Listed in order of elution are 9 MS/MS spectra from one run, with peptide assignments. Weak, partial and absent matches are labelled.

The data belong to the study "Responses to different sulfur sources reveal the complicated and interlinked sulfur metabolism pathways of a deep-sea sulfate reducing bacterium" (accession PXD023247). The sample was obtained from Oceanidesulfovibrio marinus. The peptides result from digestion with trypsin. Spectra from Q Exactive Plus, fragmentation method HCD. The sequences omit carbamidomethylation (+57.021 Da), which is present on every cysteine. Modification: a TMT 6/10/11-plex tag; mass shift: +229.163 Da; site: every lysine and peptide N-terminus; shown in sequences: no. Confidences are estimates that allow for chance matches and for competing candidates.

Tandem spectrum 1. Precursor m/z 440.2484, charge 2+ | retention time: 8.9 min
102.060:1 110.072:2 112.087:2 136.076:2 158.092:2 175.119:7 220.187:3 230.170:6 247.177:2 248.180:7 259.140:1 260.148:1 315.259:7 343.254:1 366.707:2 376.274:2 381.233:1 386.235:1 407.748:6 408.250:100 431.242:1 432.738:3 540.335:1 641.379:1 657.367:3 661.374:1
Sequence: unidentified

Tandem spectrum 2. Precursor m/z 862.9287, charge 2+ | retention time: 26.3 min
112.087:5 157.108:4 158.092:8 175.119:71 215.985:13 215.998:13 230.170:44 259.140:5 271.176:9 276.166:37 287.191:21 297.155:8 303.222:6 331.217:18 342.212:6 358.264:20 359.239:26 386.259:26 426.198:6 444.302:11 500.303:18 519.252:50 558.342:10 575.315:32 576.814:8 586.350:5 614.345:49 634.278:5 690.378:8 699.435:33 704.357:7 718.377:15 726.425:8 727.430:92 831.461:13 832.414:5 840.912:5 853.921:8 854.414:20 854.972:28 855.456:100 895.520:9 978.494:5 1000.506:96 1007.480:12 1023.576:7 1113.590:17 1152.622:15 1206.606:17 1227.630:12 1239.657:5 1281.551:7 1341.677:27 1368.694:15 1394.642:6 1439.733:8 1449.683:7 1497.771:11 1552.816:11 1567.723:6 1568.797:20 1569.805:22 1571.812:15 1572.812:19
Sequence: TLNCPYIDNETR - 99%
Calculated monoisotopic mass: 1723.8402 Da
Bond coverage: 9 of 11
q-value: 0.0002
Residues whose order the peaks leave open: P5-Y6, N9-E10
Marked peaks: y1 175.119; y2 276.166; y4 519.252; y5 634.278; y8 1007.480; y10 1281.551; y11 1394.642; b1 331.217; b2 444.302; b3 558.342; b4 718.377; b6 978.494; b8 1206.606; b10 1449.683; y1-H2O 157.108; y1-NH3 158.092; y2-NH3 259.140; a1 303.222; a4 690.378; p-H2O++ 853.921; p-NH3++ 854.414; imm(R-NH3) 112.087; intact tag 230.170

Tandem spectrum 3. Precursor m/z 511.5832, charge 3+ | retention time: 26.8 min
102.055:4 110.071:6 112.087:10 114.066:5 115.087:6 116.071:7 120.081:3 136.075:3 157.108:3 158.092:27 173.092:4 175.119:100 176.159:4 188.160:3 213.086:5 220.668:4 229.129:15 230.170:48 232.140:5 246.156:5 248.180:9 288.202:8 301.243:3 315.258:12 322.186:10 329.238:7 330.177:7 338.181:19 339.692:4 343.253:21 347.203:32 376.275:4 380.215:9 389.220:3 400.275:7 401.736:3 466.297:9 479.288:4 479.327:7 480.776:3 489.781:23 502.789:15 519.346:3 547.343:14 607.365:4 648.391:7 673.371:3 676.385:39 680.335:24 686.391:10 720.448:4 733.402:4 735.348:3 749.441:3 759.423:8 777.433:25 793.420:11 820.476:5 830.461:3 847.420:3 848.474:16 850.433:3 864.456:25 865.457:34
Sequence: no reliable match
Part of the spectrum fits: LGFETAR, charge 2, m/z 511.80; its peaks: y1 175.119; y2 246.156; y3 347.203; b2 400.275; b3 547.343; b4 676.385; y6 680.335; b5 777.433; b6 848.474

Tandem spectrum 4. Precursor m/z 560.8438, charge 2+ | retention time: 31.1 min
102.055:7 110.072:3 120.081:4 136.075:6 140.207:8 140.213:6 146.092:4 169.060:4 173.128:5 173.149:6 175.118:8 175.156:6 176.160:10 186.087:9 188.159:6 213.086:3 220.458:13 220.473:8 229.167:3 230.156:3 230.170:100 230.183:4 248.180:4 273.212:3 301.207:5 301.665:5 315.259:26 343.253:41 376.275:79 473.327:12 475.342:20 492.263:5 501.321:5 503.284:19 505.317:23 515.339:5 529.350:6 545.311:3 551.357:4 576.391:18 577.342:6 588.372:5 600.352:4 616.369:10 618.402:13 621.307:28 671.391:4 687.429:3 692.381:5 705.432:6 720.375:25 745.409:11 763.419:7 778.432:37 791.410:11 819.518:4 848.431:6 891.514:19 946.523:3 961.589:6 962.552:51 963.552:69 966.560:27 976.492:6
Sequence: not identified
Part of the spectrum fits: FDEVAGQETVK, charge 3, m/z 560.98; its peaks: y1 376.275; y2 475.342; b2 492.263; y3 576.391; b3 621.307; y4 705.432; b4 720.375; b5 791.410; b6 848.431; b7 976.492

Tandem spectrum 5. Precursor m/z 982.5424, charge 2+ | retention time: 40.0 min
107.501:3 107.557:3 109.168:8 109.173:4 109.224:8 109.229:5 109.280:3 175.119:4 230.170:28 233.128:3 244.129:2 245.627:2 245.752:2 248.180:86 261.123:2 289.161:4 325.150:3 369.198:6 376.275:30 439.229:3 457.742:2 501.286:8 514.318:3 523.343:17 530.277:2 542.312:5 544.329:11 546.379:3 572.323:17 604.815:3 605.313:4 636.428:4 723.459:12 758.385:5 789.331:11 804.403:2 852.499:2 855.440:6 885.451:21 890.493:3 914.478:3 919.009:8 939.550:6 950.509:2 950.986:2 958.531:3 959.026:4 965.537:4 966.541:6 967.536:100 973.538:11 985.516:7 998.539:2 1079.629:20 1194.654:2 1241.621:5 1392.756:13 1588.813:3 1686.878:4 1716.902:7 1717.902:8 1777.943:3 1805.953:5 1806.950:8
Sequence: unidentified

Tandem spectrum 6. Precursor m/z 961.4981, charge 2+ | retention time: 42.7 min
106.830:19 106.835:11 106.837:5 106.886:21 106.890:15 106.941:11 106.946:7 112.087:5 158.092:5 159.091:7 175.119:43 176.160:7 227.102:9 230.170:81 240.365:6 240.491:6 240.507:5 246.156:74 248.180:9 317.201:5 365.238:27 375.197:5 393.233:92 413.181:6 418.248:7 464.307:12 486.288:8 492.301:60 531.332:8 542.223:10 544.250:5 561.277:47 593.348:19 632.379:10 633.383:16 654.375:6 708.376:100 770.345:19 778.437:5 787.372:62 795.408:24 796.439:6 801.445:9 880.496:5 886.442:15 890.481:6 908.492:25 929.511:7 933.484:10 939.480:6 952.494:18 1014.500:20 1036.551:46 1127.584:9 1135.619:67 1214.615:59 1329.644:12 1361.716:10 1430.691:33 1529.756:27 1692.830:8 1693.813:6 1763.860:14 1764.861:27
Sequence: YVTDSIQVPEWEAR - 99%
Calculated monoisotopic mass: 1920.9784 Da
Bond coverage: 12 of 13
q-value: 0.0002
From protein: Periplasmic chaperone PpiD (DQK91_00200, A0A6P1ZM27)
Protein's organism: Oceanidesulfovibrio marinus
Residues whose order the peaks leave open: P9-E10
Marked peaks: y1 175.119; y2 246.156; y3 375.197; y4 561.277; y6 787.372; y7 886.442; y8 1014.500; y9 1127.584; y10 1214.615; y11 1329.644; y12 1430.691; y13 1529.756; b1 393.233; b2 492.301; b3 593.348; b4 708.376; b5 795.408; b6 908.492; b7 1036.551; b8 1135.619; b10 1361.716; y1-NH3 158.092; y4-NH3 544.250; y6-NH3 770.345; b6-H2O 890.481; a1 365.238; a2 464.307; a6 880.496; p-H2O++ 952.494; int(PE) 227.102; int(PEW) 413.181; int(PEWE) 542.223; imm(R-NH3) 112.087; imm(W) 159.091; intact tag 230.170

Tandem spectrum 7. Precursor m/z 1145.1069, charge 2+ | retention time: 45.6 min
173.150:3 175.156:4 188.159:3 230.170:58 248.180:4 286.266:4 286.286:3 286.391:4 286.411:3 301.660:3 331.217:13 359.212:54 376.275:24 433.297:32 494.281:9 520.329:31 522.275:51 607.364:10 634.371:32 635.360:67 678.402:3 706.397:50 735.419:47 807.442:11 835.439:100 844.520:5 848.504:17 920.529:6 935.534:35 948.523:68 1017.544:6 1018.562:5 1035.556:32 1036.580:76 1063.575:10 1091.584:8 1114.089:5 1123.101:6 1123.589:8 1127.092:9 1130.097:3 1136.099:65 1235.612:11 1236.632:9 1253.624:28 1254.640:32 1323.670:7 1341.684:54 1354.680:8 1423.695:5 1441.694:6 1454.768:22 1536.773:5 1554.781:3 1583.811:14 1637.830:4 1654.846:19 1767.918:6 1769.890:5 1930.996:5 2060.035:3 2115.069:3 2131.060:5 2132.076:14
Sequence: no reliable match

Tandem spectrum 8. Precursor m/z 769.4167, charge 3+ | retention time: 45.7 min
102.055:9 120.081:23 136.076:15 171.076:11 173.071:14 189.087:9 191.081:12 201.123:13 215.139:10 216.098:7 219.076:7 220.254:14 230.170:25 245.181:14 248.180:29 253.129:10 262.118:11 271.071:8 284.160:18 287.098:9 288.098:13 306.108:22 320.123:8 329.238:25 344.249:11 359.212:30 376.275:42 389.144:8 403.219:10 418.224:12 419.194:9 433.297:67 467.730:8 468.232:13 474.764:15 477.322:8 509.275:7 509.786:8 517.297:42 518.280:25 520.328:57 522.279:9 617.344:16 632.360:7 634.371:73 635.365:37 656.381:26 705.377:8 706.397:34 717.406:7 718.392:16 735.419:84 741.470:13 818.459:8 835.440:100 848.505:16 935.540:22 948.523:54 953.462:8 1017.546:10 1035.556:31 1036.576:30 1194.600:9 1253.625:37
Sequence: no peptide assigned

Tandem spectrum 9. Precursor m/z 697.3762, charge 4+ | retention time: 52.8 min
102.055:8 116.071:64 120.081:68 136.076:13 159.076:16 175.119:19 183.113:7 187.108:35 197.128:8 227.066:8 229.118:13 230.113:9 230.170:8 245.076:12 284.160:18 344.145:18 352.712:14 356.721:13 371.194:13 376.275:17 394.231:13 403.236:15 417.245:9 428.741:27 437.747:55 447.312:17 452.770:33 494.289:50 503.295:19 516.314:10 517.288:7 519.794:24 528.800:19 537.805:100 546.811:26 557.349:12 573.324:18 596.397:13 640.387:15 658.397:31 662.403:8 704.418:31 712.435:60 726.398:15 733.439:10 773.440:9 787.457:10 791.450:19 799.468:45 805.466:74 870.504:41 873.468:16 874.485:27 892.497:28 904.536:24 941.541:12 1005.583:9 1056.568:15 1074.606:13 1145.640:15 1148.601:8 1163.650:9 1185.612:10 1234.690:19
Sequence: NPDGLFISGYYNEGALIASQAK - 90%
Calculated monoisotopic mass: 2785.4692 Da
Bond coverage: 6 of 21
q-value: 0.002
Residues whose order the peaks leave open: N1-L5, I7-I17, S19-Q20
Marked peaks: y1 376.275; y2 447.312; y4 662.403; y5 733.439; b5 726.398; b6 873.468; imm(E) 102.055; imm(F) 120.081; imm(Y) 136.076; intact tag 230.170